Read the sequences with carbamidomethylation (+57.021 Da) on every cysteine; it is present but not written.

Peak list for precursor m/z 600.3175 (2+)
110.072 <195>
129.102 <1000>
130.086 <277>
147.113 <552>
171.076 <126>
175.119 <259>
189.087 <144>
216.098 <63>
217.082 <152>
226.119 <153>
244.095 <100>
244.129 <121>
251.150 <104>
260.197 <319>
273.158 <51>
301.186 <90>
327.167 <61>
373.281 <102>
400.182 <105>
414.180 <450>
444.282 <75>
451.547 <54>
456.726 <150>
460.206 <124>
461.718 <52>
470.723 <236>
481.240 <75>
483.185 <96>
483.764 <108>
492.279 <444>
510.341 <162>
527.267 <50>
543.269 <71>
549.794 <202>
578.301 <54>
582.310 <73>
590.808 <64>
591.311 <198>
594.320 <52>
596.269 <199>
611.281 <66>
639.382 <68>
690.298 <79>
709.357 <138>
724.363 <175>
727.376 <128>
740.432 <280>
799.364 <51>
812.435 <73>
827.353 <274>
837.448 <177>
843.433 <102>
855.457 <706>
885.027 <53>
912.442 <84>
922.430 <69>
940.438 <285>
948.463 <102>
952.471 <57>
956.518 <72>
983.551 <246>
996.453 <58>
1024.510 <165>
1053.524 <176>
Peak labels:
147.113	y1
260.197	y2
373.281	y3
510.341	y4
639.382	y5
740.432	y6
855.457	y7
983.551	y8
492.279	y8²⁺
549.794	y9²⁺
217.082	b2
460.206	b4
690.298	b6
827.353	b7
414.180	b7²⁺
940.438	b8
470.723	b8²⁺
1053.524	b9
527.267	b9²⁺
129.102	y1-H2O
130.086	y1-NH3
837.448	y7-H2O
483.764	y8-NH3²⁺
327.167	b3-H2O
922.430	b8-H2O
461.718	b8-H2O²⁺
189.087	a2
799.364	a7
912.442	a8
591.311	precursor-H2O²⁺
244.129	int(DK)
251.150	int(HL)
481.240	int(TEHL)
483.185	int(DTEH)
110.072	H immonium
Match: TDKDTEHLIK (confidence 99%)
Elemental formula: C51H86N14O19
Mass error: +0.9 ppm
Share of listed intensity explained: 72%
Bond coverage: 9 of 9
From protein: UTP--glucose-1-phosphate uridylyltransferase (UGP1, P32861)
Residues: 163-172
Species: Saccharomyces cerevisiae
Observed mass: 1198.620 Da
Order taken from the database: none

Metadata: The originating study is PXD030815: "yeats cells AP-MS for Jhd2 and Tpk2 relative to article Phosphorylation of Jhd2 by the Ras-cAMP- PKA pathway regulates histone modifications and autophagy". The sample analysed here came from Saccharomyces cerevisiae. Conditions of this sample: material: affinity-purified protein complexes from cell lysate; medium: YPD rich medium; time: grown to OD600 1.0; extract: anti-FLAG or IgG bead affinity purification, on-bead trypsin digest. The protease here was trypsin. The peptide ions were fragmented by HCD; the mass spectrometer was Q Exactive HF.